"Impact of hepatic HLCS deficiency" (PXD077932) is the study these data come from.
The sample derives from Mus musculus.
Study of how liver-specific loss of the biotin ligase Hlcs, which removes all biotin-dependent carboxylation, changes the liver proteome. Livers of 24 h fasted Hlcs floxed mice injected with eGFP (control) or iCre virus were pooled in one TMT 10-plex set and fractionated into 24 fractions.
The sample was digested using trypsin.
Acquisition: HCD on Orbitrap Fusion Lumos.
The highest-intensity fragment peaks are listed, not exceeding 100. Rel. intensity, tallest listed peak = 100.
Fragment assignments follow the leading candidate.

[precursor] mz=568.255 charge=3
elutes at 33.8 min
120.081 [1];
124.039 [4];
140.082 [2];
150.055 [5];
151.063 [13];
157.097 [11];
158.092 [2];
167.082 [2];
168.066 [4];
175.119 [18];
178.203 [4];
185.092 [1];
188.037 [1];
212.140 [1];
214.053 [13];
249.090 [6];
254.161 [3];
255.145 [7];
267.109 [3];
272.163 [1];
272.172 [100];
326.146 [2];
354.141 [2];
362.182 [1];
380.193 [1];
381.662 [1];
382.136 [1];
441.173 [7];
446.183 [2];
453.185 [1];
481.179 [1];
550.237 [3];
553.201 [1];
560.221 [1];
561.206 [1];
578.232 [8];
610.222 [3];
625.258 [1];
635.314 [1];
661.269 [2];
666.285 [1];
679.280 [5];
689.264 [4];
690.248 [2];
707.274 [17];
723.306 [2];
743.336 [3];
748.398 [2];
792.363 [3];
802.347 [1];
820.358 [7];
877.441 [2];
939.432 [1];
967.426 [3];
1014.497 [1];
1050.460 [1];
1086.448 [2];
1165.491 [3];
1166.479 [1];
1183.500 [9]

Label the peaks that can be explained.
175.119 y1 +R, 272.172 y2 +P, 635.314 y5 +FTD, 748.398 y6 +I, 877.441 y7 +E, 1014.497 y8 +H, 249.090 b2 +TM(ox), 158.092 y1-17, 254.161 y2-18, 255.145 y2-17, 185.092 b2-64, 625.258 b7-64, 267.109 HE internal, 326.146 PGGN internal, 362.182 HEI-18 internal, 380.193 HEI internal, 382.136 DHE internal, 441.173 PGGND internal, 578.232 PGGNDH internal, 120.081 immonium F

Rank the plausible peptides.
TM(ox)PGGNDHEIFTDPR, probability 0.98

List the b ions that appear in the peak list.
b2.